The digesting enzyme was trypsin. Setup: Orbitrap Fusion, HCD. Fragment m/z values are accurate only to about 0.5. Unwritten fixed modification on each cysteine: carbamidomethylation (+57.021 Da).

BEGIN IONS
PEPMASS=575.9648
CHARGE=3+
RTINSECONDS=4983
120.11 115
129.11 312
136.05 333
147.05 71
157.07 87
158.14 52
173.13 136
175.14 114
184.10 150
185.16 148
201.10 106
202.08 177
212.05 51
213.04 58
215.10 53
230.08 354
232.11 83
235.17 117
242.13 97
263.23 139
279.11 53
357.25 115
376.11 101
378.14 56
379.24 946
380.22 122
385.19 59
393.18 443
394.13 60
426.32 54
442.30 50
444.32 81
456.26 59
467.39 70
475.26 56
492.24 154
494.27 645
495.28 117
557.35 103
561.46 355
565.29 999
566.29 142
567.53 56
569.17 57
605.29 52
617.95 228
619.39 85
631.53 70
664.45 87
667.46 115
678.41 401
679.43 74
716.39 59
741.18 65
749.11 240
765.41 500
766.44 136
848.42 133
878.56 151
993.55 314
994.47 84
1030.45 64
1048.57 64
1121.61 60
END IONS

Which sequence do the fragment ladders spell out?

Converting the precursor at m/z 575.9648 (3+) to neutral mass gives 1724.873 Da.

y ions in order from the C-terminus, measured from water plus a proton (19.018):
y1 175.14: +156.12 = R
y2 232.11: +56.97 = G
y3 379.24: +147.13 = F
y4 494.27: +115.03 = D
y5 565.29: +71.02 = A
y6 678.41: +113.12 = L/I
y7 765.41: +87.00 = S
y8 878.56: +113.15 = L/I
y9 993.55: +114.99 = D
y10 1121.61: +128.06 = K/Q
From the last y ion up to MH+: 604.27 = an unread stretch

Here is the b series, read from the N-terminus and starting from a proton (1.007):
b2 230.08: +229.07 = a gap, perhaps D + N, or K/Q + T
b3 393.18: +163.10 = Y
b4 492.24: +99.06 = V
b5 605.29: +113.05 = L/I
b7 848.42: +243.13 = a gap, perhaps D + K/Q, or E + N, or G + W, or R + S
b9 1048.57: +200.15 = a gap, perhaps A + E, or L/I + S, or T + V

Partial sequence: [gap 229.07]YVL(K/Q)DLSLADFGR. Leu and Ile weigh the same, so both are written L.

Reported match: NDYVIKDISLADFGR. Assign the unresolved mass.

- ND: calculated 229.070, observed 229.07
Its calculated mass is 1724.873 Da, and the precursor gives 1724.873.

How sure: 0.99
Fragment annotation: 175.14 y_1, 232.11 y_2, 379.24 y_3, 494.27 y_4, 565.29 y_5, 678.41 y_6, 765.41 y_7, 878.56 y_8, 993.55 y_9, 1121.61 y_10, 561.46 y_10²⁺, 617.95 y_11²⁺, 667.46 y_12²⁺, 749.11 y_13²⁺, 230.08 b_2, 393.18 b_3, 492.24 b_4, 605.29 b_5, 848.42 b_7, 1048.57 b_9, 157.07 y_1-H2O, 215.10 y_2-NH3, 212.05 b_2-H2O, 213.04 b_2-NH3, 376.11 b_3-NH3, 475.26 b_4-NH3, 716.39 b_6-NH3, 1030.45 b_9-H2O, 202.08 a_2, 120.11 F immonium, 136.05 Y immonium, 380.22 y_3 13C, 394.13 b_3 13C, 495.28 y_4 13C, 566.29 y_5 13C, 679.43 y_6 13C, 766.44 y_7 13C, 994.47 y_9 13C